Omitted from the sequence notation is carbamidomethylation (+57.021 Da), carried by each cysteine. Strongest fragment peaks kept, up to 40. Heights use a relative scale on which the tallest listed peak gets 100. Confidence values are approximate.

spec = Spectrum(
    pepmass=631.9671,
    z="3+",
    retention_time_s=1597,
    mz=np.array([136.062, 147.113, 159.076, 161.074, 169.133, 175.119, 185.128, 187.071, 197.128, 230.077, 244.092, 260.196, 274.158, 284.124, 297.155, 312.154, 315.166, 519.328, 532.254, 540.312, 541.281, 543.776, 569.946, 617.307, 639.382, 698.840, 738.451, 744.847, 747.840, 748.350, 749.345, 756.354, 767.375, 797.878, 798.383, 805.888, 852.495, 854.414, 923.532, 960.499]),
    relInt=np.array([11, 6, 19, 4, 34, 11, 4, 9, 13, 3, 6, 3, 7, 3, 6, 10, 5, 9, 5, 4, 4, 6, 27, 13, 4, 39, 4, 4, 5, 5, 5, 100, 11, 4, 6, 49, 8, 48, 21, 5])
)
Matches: {"DAPVDYFYRPETQHR": "99%"}
Mods: none
Formula: C85H120N24O26
Mass error: -0.6 ppm
Bonds covered: 9 of 14
Taxon: Homo sapiens
Measured neutral mass: 1892.879 Da
Interpreted peaks: 159.076: a2, 169.133: int PV-CO, 175.119: y1, 187.071: b2, 197.128: int PV, 284.124: b3, 312.154: int PVD, 541.281: y4, 543.776: y8++, 569.946: y13+++, 617.307: y9++, 698.840: y10++, 747.840: y11-NH3++, 756.354: y11++, 767.375: y6, 805.888: y12++, 854.414: y13++

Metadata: Taxonomy: Homo sapiens. Sample details: run type: fraction series; strain: Hep3B; material: cells; health: hepatocellular carcinoma; method: Q Exactive, data-dependent LC-MS/MS; fraction: fraction 2. These are HCD spectra.